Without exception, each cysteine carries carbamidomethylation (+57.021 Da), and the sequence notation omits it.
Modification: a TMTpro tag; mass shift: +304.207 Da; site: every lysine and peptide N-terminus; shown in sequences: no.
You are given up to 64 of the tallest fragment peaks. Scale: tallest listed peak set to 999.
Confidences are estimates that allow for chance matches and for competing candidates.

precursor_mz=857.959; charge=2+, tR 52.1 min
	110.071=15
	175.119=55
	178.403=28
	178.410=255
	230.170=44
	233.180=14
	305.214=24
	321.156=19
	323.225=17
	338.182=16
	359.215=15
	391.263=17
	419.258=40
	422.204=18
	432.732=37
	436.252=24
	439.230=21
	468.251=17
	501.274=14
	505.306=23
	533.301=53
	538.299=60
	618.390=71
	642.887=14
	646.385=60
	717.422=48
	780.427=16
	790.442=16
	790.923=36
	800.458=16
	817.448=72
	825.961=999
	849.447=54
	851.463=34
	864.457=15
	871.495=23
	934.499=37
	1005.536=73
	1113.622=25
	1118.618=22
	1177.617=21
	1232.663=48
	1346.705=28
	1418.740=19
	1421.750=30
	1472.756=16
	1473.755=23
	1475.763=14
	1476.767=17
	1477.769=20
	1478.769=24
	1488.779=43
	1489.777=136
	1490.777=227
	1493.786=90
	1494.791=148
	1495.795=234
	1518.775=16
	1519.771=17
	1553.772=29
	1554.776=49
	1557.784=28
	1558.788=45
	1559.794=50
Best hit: NNIAM[+15.9949]ALEVTYR
Probability: 99%
Modifications: oxidation on M5; Formula: C68[13C]7H124N18[15N]2O23S; Share of listed intensity explained: 50%; Bonds covered: 10 of 11; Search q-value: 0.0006; From protein: ATP synthase peripheral stalk subunit b, mitochondrial (ATP5PB, P24539); Position in protein: 172-183; Measured neutral mass: 1713.903 Da; Residues whose order the peaks leave open: L7-E8
Assignments:
| m/z | ion |
|---|---|
| 175.119 | y1 |
| 305.214 | whole tag |
| 321.156 | y2-NH3 |
| 338.182 | y2 |
| 391.263 | a1 |
| 419.258 | b1 |
| 422.204 | y3-NH3 |
| 439.230 | y3 |
| 505.306 | a2 |
| 533.301 | b2 |
| 538.299 | y4 |
| 618.390 | a3 |
| 646.385 | b3 |
| 717.422 | b4 |
| 780.427 | y6 |
| 800.458 | b5-CH4SO |
| 825.961 | precursor-CH4SO^2 |
| 849.447 | precursor-NH3^2 |
| 851.463 | y7 |
| 864.457 | b5 |
| 871.495 | b6-CH4SO |
| 934.499 | y8-CH4SO |
| 1005.536 | y9-CH4SO |
| 1113.622 | b8-CH4SO |
| 1118.618 | y10-CH4SO |
| 1177.617 | b8 |
| 1232.663 | y11-CH4SO |

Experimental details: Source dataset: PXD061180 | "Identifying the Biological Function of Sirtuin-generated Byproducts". This one is from Homo sapiens. Conditions of this sample: strain: HCT116; material: cell lysate; extract: soluble fraction after 48-58 °C heat gradient; multiplexed treatments: water control, O-acetyl-ADP-ribose, ADP-ribose, nicotinamide, NAD, AMP (1 mM each). Proteolysis: trypsin. Measured on Orbitrap Fusion Lumos (HCD).